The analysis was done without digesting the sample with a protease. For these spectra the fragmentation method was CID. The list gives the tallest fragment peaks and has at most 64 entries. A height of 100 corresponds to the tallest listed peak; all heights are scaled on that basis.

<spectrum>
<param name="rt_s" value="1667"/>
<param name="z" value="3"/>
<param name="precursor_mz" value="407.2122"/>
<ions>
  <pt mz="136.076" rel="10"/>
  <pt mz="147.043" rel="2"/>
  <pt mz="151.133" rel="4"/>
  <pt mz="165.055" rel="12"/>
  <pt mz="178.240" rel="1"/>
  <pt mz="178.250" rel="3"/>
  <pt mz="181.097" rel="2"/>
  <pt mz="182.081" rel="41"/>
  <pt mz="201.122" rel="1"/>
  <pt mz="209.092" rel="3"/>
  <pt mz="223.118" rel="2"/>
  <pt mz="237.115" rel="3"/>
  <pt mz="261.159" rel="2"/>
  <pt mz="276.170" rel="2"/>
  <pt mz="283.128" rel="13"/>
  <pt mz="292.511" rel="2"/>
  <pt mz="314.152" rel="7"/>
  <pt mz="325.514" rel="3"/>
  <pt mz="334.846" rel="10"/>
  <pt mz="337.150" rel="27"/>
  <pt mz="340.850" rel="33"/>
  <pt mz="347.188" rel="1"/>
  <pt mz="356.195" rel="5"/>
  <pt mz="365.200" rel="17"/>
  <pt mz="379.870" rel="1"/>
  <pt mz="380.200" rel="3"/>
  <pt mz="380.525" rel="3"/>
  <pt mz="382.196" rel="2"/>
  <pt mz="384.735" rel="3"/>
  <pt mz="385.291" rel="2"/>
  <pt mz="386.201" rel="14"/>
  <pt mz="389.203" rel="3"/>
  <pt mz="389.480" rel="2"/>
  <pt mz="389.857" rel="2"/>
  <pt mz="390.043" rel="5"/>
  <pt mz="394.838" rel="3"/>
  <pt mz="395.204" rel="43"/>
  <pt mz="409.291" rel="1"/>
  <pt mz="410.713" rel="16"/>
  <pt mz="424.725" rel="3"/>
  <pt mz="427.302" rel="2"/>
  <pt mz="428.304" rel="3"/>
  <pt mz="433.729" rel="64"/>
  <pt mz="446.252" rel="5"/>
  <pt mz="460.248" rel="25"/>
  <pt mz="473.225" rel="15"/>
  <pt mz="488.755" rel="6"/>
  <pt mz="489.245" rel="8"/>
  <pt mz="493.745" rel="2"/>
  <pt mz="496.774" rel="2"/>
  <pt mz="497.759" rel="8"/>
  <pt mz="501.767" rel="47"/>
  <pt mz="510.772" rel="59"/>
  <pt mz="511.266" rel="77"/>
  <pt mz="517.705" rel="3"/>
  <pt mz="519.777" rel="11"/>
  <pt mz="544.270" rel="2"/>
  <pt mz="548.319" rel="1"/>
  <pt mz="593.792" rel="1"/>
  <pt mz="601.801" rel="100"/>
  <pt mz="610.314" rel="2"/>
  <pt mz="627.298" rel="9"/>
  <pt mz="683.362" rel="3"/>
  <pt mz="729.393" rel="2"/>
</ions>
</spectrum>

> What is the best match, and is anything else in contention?
#1 QPQHPLHVTY (high, 99%)

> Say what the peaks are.
y1 at 182.081, y2 at 283.128, y3 at 382.196, y6 at 729.393, y6 2+ at 365.200, y7 2+ at 433.729, y8 2+ at 497.759, b9 2+ at 519.777, y6-H2O 2+ at 356.195, y7-H2O 2+ at 424.725, y8-H2O 2+ at 488.755, y8-NH3 2+ at 489.245, b2-NH3 at 209.092, b3-NH3 at 337.150, b4-H2O at 473.225, b4-H2O 2+ at 237.115, b6-H2O at 683.362, b7-H2O 2+ at 410.713, b8-H2O 2+ at 460.248, b9-H2O 2+ at 510.772, b9-NH3 2+ at 511.266, precursor 2+ at 610.314, int. VT at 201.122, int. PLHVT at 548.319, immonium Y at 136.076

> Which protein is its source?
Phosphatidylethanolamine-binding protein 1 (PEBP1, P30086), residues 20 to 29.

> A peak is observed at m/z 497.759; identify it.
The peak at m/z 497.759 is assigned to y8 2+, which represents the last 8 residues (QHPLHVTY), charge 2+.

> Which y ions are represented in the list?
y1, y2, y3, y6, y7 and y8.

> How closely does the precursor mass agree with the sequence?
Error in ppm: +0.2 (calculated m/z 407.2121).